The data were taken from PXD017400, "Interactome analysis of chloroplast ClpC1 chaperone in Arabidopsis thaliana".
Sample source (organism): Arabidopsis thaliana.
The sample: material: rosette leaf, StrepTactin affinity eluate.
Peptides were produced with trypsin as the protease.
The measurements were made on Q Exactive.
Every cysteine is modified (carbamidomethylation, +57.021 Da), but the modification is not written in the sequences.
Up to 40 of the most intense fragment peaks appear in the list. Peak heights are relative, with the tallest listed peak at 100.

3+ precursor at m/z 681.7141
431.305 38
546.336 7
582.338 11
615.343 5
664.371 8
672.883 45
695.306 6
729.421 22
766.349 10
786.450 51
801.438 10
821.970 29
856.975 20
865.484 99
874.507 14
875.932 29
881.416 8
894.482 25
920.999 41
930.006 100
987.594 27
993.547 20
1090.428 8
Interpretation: ALESANLGGDKLNTIDKRK (confident, 99%)
PTMs: none
Formula: C86H151N27O30
Share of listed intensity explained: 79%
Measured neutral mass: 2042.120 Da
Residues whose order the peaks leave open: A1-L2, G8-K11, N13-I15, K17-K19
Peak identities: y3 (431.305); y4 (546.336); y7 (874.507); y8 (987.594); y12++ (672.883); y13++ (729.421); y14++ (786.450); y15++ (821.970); y16++ (865.484); y17++ (930.006); y12-NH3++ (664.371); y16-NH3++ (856.975); y17-H2O++ (920.999)